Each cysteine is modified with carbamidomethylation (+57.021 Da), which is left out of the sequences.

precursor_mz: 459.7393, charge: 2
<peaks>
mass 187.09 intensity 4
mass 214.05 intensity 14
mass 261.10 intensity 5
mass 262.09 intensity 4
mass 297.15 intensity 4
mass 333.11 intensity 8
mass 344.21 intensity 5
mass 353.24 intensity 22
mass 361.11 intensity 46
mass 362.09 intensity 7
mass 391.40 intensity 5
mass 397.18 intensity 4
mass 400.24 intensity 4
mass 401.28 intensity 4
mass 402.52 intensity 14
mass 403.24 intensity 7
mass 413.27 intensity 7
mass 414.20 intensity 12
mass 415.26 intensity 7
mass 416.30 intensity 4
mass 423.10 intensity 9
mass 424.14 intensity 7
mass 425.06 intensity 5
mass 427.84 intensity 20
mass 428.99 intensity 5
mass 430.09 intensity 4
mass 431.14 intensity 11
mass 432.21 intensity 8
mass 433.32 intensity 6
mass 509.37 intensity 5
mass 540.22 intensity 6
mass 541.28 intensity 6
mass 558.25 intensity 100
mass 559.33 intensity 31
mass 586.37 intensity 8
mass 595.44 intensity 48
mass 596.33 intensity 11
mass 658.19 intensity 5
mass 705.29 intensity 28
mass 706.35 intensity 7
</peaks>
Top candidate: GGVM[Oxidation]PSLNK
Match probability: 99%
Chemical formula: C38H67N11O13S
Calculated mass: 917.4641 Da
Share of listed intensity explained: 60%
Backbone bonds with an ion: 5 of 8
Observed mass: 917.464 Da
Fragment annotation: y2 = 261.10, y5 = 558.25, y6 = 705.29, y6^2+ = 353.24, y7^2+ = 402.52, y8^2+ = 431.14, b3 = 214.05, b4 = 361.11, b7 = 658.19, y5-18 = 540.22, y5-17 = 541.28, a4 = 333.11, b4 isotope = 362.09, y5 isotope = 559.33, y6 isotope = 706.35

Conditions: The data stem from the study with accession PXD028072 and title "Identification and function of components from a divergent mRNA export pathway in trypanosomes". Source species: Trypanosoma cruzi Dm28c. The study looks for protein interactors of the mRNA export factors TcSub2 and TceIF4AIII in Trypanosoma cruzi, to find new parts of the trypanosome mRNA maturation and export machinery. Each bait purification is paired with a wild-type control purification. Digestion enzyme: trypsin. Instrument used: LTQ Orbitrap XL ETD. Low-resolution MS/MS; allow 0.5 m/z on fragment masses.